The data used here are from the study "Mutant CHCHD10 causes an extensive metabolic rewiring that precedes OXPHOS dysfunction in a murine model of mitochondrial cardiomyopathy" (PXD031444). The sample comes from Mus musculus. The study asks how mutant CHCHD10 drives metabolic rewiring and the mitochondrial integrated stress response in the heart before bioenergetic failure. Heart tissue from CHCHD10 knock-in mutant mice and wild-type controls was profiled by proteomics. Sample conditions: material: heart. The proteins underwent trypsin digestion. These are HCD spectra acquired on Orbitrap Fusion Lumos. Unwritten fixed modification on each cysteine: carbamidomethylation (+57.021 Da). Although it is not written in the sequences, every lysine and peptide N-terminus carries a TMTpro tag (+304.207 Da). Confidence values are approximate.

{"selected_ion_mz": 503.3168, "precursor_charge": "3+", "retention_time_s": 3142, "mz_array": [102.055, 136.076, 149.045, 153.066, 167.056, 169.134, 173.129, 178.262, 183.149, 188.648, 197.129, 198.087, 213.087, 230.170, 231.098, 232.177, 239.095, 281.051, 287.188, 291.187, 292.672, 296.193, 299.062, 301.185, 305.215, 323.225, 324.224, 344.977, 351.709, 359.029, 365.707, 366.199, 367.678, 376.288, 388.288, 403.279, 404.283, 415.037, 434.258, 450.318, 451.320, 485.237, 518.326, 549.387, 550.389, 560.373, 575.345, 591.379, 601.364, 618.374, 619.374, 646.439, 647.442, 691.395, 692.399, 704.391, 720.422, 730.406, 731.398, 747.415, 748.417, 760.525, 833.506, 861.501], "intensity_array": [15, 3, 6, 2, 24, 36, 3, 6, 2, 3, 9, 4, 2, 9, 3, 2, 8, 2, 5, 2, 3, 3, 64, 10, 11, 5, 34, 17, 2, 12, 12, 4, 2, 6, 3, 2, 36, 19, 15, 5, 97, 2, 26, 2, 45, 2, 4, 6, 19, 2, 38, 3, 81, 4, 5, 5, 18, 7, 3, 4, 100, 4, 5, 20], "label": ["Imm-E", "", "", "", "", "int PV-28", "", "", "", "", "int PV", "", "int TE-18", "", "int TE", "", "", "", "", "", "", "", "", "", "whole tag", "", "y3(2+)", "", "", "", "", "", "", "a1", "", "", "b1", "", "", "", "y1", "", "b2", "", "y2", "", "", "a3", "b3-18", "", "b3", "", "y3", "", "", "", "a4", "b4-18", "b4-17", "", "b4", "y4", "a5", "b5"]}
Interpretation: VNTELPVK
Estimated confidence: 0.99
PTMs: only the fixed ones
Formula: C56[13C]14H120N12[15N]4O19
Precursor error: +1.3 ppm
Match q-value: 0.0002
From protein: Myomesin-1 (Myom1, Q62234)
Protein positions: 666-673
Neutral mass: 1506.929 Da
Residues whose order the peaks leave open: none